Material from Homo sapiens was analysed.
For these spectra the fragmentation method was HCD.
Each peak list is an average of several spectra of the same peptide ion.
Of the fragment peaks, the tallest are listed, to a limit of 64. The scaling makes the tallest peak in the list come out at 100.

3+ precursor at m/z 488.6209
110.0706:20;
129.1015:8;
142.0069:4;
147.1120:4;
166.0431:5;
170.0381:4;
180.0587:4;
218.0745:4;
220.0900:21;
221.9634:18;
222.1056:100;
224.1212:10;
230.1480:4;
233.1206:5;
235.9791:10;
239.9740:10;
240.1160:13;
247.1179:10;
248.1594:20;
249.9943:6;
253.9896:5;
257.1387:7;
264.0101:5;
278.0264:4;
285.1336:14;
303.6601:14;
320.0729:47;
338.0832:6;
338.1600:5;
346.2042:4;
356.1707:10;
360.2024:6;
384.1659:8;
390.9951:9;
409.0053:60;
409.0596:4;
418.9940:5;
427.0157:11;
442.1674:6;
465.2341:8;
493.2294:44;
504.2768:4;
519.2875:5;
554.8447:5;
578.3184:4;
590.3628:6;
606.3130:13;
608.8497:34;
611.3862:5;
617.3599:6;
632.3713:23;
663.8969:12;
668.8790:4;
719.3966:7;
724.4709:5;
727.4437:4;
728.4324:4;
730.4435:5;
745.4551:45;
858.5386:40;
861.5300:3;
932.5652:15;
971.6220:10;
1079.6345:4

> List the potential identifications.
HFAHLLILRDTK (secure)

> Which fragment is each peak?
110.0706 [imm. H], 129.1015 [y1-18], 147.1120 [y1], 230.1480 [y2-18], 247.1179 [b4^2+], 248.1594 [y2], 257.1387 [a2], 285.1336 [b2], 303.6601 [b5^2+], 338.1600 [b3-18], 356.1707 [b3], 360.2024 [b6^2+], 465.2341 [a4], 493.2294 [b4], 519.2875 [y4], 554.8447 [y9^2+], 578.3184 [a5], 590.3628 [y10^2+], 606.3130 [b5], 608.8497 [b10^2+], 632.3713 [y5], 663.8969 [y11^2+], 719.3966 [b6], 727.4437 [y6-18], 728.4324 [y6-17], 745.4551 [y6], 858.5386 [y7], 971.6220 [y8]

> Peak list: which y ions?
y1, y2, y4, y5, y6, y7, y8, y9, y10 and y11.